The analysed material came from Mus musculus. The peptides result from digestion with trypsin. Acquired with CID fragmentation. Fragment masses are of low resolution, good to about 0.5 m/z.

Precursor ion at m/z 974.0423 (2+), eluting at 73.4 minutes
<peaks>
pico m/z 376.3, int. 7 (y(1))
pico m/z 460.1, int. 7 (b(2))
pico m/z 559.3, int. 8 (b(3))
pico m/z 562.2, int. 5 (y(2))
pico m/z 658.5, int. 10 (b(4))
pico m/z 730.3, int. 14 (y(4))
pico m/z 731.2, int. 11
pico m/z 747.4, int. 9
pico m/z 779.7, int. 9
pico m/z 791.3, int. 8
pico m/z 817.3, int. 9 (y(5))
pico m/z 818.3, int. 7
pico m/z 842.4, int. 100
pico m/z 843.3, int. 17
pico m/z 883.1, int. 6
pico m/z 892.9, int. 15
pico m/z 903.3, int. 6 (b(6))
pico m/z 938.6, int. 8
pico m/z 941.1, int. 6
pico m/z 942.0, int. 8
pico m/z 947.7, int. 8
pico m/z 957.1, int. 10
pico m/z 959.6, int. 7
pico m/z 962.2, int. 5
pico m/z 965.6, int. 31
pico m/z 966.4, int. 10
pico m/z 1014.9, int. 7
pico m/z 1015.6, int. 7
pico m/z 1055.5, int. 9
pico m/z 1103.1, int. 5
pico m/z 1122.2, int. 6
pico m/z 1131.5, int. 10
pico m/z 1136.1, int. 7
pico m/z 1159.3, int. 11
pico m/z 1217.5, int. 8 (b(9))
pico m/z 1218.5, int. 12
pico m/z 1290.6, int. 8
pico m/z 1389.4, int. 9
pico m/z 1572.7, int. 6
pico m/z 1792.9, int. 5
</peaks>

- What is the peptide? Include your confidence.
  (+229.16)-TEVVMNNLSPAWK(+229.16)
How sure: 99%
Alternative assignments: none in contention